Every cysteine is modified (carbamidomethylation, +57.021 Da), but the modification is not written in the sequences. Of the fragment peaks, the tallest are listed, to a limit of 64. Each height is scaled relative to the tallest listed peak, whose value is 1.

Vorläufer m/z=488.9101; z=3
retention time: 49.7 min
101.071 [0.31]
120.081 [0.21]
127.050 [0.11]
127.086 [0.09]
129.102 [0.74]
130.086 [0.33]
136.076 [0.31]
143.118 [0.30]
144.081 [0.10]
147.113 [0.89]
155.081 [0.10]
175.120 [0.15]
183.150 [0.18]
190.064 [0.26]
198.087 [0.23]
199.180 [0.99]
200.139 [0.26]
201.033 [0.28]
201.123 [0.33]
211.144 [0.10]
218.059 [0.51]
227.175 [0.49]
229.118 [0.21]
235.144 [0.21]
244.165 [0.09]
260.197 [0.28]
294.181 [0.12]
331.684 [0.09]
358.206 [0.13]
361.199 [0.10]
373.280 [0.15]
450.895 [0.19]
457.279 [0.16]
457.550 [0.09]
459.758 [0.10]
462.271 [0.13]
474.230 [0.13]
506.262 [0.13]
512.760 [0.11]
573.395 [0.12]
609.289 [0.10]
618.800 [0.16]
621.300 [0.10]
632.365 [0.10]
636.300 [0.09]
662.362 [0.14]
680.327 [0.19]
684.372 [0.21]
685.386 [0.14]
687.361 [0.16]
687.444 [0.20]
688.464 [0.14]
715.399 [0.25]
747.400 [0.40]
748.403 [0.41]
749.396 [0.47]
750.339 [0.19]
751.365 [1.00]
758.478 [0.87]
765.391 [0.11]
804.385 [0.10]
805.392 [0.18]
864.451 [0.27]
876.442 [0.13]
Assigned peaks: 101.071 = imm Q, 120.081 = imm F, 129.102 = y1-H2O, 130.086 = y1-NH3, 147.113 = y1, 260.197 = y2, 450.895 = y12^3, 506.262 = y4, 512.760 = y9^2, 618.800 = y11-NH3^2
Call: NPQTGAFDKDMLK
Confidence: 0.90
Elemental formula: C63H101N17O21S; Calculated mass: 1463.7079 Da; Matched intensity: 21%; Bond coverage: 5 of 12; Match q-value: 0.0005; Order not fixed by the main ion series: P2-T4, G5-K9, D10-M11
Apparently also in the isolation window: GCANSILIK, charge 2, m/z 488.27; its peaks: 218.059 = b2, 373.280 = y3, 573.395 = y5, 687.444 = y6, 758.478 = y7

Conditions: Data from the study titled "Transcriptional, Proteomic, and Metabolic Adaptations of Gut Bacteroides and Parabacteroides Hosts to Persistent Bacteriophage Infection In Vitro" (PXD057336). Cleavage enzyme: trypsin. Acquisition: HCD on Orbitrap Exploris 480.